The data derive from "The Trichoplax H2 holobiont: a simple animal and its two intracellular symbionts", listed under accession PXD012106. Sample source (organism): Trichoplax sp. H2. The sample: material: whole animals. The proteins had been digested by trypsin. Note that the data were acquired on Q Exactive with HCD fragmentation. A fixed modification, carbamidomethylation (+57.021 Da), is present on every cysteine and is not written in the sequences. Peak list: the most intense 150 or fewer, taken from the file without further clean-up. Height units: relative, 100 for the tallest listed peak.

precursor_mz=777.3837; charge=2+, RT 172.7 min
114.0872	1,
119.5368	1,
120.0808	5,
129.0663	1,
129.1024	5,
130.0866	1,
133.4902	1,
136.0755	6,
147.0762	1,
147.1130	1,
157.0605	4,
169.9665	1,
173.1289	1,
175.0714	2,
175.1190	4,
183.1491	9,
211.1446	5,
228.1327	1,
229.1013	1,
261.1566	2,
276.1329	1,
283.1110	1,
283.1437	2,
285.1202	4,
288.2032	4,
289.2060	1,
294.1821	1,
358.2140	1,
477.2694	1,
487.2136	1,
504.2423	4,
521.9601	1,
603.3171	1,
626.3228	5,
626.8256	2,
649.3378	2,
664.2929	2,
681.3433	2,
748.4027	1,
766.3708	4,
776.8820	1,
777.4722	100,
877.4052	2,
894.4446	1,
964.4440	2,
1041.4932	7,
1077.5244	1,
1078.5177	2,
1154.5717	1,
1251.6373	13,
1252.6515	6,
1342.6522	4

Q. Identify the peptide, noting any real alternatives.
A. SSQPLFQYVNENK
Match probability: 99%

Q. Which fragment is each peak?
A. 120.0808 (imm F), 129.1024 (y1-H2O), 130.0866 (y1-NH3), 136.0755 (imm Y), 147.0762 (a2), 147.1130 (y1), 157.0605 (b2-H2O), 175.0714 (b2), 183.1491 (int PL-CO), 211.1446 (int PL), 261.1566 (y2), 276.1329 (int FQ), 285.1202 (b3-H2O), 358.2140 (int PLF), 487.2136 (y4-NH3), 504.2423 (y4), 603.3171 (y5), 626.3228 (y10++), 626.8256 (y10++ isotope), 649.3378 (int PLFQY), 681.3433 (y11-H2O++), 748.4027 (int PLFQYV), 766.3708 (y6), 877.4052 (y7-NH3), 894.4446 (y7), 1041.4932 (y8), 1154.5717 (y9), 1251.6373 (y10), 1252.6515 (y10 isotope)

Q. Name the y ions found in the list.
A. y1, y2, y4, y5, y6, y7, y8, y9 and y10.